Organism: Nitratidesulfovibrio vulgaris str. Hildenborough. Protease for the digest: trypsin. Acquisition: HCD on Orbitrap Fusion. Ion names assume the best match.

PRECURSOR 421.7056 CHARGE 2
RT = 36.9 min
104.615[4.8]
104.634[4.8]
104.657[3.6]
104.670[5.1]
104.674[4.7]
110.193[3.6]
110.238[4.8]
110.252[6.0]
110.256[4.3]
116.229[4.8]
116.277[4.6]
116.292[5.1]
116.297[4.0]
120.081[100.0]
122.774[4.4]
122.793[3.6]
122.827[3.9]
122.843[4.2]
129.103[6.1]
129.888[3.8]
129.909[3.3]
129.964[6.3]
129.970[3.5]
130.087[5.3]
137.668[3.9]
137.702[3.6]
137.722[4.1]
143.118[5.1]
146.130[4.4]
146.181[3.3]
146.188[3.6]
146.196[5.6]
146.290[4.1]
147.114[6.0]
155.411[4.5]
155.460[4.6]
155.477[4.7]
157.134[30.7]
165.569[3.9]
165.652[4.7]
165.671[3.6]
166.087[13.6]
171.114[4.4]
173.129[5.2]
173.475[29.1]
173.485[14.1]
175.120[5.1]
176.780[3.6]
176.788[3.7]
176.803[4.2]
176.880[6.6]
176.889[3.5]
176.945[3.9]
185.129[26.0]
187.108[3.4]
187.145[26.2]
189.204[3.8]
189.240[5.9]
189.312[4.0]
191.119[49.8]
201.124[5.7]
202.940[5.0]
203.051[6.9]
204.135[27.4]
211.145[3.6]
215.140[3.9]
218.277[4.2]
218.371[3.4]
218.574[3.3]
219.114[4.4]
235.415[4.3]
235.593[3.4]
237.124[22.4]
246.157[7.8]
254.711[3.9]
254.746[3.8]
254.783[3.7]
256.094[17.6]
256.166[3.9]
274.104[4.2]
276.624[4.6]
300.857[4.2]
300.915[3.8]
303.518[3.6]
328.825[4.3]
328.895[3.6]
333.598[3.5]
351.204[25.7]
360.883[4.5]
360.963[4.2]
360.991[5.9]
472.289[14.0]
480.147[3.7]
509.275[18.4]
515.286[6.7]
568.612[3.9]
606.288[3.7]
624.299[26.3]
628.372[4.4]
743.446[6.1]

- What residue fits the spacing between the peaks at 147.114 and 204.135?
  Difference 57.021, in line with glycine (G) (residue mass 57.021).

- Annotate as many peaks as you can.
  imm. F	120.081
a2	191.119
y2	204.135
y6	624.299
y3	351.204
y5	509.275
DSA-18 internal	256.094
y1-18	129.103
y1	147.114
y1-17	130.087
b2	219.114
DSA internal	274.104
y6-18	606.288
y2-17	187.108

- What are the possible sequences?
  AFDSAFGK (0.98)